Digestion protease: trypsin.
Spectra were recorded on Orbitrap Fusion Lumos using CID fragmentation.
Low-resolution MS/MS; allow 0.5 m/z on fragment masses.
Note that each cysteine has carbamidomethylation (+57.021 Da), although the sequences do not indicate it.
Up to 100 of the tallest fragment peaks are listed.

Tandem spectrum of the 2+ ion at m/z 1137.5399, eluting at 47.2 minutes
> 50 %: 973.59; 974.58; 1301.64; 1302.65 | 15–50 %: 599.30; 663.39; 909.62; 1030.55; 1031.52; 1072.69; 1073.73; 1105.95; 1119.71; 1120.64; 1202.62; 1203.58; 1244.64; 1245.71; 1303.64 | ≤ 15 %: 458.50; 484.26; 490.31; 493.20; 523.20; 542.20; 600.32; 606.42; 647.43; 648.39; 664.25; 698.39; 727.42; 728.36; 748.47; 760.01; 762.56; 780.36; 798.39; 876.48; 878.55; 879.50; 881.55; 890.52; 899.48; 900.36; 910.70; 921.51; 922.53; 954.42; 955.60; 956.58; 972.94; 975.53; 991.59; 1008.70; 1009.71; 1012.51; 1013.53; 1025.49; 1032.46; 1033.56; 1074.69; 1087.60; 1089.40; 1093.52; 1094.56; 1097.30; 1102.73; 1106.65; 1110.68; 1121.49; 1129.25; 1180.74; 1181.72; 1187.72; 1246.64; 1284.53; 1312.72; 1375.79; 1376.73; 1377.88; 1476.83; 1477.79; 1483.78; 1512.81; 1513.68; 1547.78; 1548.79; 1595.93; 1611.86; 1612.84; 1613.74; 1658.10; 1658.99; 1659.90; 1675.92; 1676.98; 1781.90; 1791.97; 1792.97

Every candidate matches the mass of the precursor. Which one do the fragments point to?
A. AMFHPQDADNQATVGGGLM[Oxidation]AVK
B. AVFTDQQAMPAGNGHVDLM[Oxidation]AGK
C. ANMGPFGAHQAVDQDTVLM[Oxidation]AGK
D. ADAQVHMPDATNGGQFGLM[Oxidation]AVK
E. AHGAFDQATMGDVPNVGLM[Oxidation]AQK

E: AHGAFDQATMGDVPNVGLM[Oxidation]AQK. How many b and y ions match? 4 for A, 2 for B, 4 for C, 2 for D and 26 for E.

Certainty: 0.99
Identified fragments:
y_9	973.59
b_13	1301.64
b_13 13C	1302.65
y_9 13C	974.58
b_12	1202.62
y_10	1072.69
b_6	599.30
b_12 13C	1203.58
y_6	663.39
y_12	1244.64
y_10 13C	1073.73
y_12 13C	1245.71
b_10	1030.55
y_14	1476.83
y_13	1375.79
b_9	899.48
b_8	798.39
y_13 13C	1376.73
b_16	1611.86
y_14 13C	1477.79
b_16 13C	1612.84
b_10-H2O	1012.51
y_7	762.56
y_9-NH3	956.58
y_5	606.42
y_9-H2O	955.60
y_11	1187.72
b_11	1087.60
b_8-H2O	780.36
b_18	1781.90
b_9-H2O	881.55
b_7	727.42
y_16	1675.92
b_5	484.26
y_6 13C	664.25
b_6 13C	600.32
b_9 13C	900.36
b_13-NH3	1284.53
y_4	493.20
y_8	876.48
y_15	1547.78
b_15	1512.81